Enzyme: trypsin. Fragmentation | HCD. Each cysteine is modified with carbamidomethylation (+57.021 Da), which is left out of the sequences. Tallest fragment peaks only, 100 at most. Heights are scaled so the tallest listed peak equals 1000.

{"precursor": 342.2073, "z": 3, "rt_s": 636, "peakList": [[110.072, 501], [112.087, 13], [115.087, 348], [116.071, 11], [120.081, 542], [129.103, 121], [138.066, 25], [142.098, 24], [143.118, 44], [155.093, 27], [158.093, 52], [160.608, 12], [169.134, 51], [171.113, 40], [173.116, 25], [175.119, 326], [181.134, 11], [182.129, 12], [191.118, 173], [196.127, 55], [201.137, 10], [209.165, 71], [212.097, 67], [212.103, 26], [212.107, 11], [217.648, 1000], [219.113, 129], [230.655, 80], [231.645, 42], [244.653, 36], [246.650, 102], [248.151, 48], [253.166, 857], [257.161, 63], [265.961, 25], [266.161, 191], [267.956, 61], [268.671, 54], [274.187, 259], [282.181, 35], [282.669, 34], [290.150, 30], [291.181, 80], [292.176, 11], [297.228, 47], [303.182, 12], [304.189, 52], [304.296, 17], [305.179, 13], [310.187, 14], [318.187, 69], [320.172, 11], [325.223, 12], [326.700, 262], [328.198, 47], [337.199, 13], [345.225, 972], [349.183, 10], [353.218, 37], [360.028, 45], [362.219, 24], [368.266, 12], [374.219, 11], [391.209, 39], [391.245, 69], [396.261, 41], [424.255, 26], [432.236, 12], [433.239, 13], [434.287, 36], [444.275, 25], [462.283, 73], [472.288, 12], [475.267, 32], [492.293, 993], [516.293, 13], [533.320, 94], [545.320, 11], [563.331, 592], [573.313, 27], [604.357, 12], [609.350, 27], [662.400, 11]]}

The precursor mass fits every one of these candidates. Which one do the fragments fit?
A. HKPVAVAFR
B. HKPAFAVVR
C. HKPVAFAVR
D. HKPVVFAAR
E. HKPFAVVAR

C fits best. Tally of matched b and y ions: 10 for A, 5 for B, 13 for C, 7 for D and 6 for E.

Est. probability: 0.99
Assignments:
immonium H: 110.07
immonium R-NH3: 112.09
immonium F: 120.08
int VA-CO: 143.12
y1-NH3: 158.09
int VA: 171.11
y3(2+): 173.12
y1: 175.12
int AF-CO: 191.12
int AF: 219.11
b4(2+): 231.65
y4(2+): 246.65
b2-H2O: 248.15
y2-NH3: 257.16
b2: 266.16
y2: 274.19
int AFA: 290.15
int KPV: 325.22
y3-NH3: 328.20
y3: 345.23
int KPVA: 396.26
a4: 434.29
y8(2+): 444.28
b4: 462.28
y4-NH3: 475.27
y4: 492.29
b5-NH3: 516.29
b5: 533.32
y5: 563.33
y6: 662.40